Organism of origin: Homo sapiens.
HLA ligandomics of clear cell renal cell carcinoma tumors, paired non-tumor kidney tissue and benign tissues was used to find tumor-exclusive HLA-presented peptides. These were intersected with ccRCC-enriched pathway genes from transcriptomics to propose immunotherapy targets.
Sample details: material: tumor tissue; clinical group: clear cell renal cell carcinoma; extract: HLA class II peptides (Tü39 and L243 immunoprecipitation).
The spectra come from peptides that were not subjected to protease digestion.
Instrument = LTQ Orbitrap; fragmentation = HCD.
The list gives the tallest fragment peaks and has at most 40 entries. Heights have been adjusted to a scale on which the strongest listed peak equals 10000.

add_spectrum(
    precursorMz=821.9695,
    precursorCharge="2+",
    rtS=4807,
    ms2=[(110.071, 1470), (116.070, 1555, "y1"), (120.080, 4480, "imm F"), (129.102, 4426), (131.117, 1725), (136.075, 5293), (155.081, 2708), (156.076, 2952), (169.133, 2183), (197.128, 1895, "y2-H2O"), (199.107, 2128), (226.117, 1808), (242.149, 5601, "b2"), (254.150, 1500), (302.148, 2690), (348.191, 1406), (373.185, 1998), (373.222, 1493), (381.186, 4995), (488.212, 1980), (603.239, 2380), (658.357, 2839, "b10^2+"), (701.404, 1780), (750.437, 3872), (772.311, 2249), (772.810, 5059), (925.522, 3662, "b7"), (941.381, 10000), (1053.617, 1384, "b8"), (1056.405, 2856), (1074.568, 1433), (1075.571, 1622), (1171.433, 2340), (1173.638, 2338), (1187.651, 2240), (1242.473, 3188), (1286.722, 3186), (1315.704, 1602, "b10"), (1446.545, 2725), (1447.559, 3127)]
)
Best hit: LQIWRVEKFDLVP (prob. 0.90)
Bonds covered: 5 of 12 | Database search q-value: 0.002 | Neutral mass: 1641.924 Da